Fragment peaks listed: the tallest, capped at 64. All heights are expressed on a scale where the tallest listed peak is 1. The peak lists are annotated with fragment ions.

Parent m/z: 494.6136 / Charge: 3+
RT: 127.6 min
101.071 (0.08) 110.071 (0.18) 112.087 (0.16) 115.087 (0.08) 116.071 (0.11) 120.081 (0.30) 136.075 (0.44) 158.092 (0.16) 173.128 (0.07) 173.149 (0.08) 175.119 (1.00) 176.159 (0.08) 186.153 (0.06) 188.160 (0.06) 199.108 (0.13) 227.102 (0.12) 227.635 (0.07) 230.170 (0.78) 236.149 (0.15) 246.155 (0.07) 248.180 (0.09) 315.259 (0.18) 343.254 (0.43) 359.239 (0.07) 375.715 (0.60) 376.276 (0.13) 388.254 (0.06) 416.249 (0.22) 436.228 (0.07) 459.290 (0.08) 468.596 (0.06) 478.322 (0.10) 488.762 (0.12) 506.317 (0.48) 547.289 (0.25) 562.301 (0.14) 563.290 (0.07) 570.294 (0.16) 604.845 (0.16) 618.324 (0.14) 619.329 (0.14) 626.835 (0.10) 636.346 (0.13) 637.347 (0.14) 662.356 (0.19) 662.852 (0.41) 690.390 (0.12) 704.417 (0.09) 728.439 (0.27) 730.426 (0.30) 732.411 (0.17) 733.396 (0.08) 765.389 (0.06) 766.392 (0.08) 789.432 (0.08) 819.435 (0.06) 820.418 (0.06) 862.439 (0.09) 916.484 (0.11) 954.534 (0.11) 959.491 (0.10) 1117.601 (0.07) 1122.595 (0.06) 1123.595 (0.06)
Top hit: no reliable match
Precursor neutral mass: 1480.819 Da

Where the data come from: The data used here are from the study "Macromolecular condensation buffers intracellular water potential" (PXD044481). The sample comes from Mus musculus. Experimental condition: material: primary lung fibroblasts; tmt channels: control, hypoosmotic, hyperosmotic, low temperature, high temperature (duplicates) mixed in one run. Proteins were proteolysed with trypsin. Spectra were acquired by HCD fragmentation; the instrument was Q Exactive.